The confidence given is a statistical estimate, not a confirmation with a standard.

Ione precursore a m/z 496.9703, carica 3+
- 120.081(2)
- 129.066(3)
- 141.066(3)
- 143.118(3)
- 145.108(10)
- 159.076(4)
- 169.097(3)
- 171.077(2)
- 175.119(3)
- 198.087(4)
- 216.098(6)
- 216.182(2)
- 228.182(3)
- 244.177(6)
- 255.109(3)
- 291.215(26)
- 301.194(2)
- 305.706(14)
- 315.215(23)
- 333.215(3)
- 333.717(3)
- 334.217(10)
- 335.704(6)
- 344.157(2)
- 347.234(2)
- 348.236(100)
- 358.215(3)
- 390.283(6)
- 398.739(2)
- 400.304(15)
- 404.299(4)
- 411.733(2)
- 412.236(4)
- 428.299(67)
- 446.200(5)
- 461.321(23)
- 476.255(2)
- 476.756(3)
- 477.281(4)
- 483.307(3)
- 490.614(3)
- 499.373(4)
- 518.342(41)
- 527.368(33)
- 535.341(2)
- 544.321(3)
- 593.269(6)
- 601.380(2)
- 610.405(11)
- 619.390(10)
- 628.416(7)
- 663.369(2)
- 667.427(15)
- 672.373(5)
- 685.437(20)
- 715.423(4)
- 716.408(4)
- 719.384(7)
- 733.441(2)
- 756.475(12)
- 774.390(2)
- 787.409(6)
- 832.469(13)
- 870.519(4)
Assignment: (itraq4)-VAIVTGANTGIGK(itraq4)
Estimated probability: 99%
Molecular formula: C60[13C]6H117N17[15N]2O19
Precursor error: -1.6 ppm
Explained intensity: 76%
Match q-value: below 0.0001
Taxon: Mus musculus
Observed mass: 1487.889 Da
Stretches of unproven order: none
Assigned peaks:
y(1)	291.215
y(2)	348.236
y(3)	461.321
y(4)	518.342
y(5)	619.390
b(1)	244.177
b(2)	315.215
b(3)	428.299
b(4)	527.368
b(5)	628.416
b(6)	685.437
b(7)	756.475
b(8)	870.519
y(5)-H2O	601.380
y(5)-H2O 2+	301.194
y(6)-H2O	715.423
y(6)-NH3	716.408
y(6)-H2O 2+	358.215
b(5)-H2O	610.405
b(6)-H2O	667.427
a(1)	216.182
a(3)	400.304
a(4)	499.373
int(GA)	129.066
int(TG-H2O)	141.066
int(TG)	159.076
int(NT-H2O)	198.087
int(NT)	216.098
int(TGAN)	344.157
whole tag	145.108

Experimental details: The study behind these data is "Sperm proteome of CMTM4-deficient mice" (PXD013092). The analysed material came from Mus musculus. Experimental condition: material: sperm; itraq mix: Cmtm4 knockout and wild type. Protease for the digest: trypsin. Data acquired on Q Exactive.